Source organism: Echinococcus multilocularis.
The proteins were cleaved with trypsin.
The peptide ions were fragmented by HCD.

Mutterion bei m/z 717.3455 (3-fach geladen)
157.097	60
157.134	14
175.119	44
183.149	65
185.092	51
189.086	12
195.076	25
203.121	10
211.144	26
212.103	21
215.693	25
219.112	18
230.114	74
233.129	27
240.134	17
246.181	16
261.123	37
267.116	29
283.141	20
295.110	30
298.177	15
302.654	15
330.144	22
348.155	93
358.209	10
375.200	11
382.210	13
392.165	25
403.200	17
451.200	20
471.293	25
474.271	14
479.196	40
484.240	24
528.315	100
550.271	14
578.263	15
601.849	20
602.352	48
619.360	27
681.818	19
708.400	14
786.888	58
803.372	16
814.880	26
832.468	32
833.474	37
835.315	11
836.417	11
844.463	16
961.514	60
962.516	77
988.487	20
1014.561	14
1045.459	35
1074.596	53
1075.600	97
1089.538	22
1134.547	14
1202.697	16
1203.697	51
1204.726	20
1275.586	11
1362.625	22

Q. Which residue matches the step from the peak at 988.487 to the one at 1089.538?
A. Difference 101.051, in line with threonine (T) (residue mass 101.048).

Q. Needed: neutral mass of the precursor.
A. 2149.015 Da, where the mass equals 3 times (m/z − 1.00728).

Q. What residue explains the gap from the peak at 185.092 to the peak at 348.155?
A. Measured gap 163.063 versus residue mass 163.063: a match to tyrosine (Y).

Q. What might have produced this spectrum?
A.
  SPYMVPISADTGKC(+57.02)DPNAVK (confident)

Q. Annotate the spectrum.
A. 528.32 y5 | 348.16 b3 | 157.10 a2 | 786.89 y15++ | 185.09 b2 | 479.20 b4 | 392.17 PYM internal | 484.24 PISAD internal | 330.14 b3-H2O | 1362.63 y13 | 1089.54 y10 | 283.14 PNA internal | 988.49 y9 | 451.20 a4 | 681.82 y13++ | 246.18 y2 | 803.37 y7 | 578.26 b5 | 298.18 PIS internal | 550.27 a5 | 382.21 PNAV internal | 1275.59 y12 | 836.42 y16++

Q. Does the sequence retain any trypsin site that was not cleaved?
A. 1: after K13.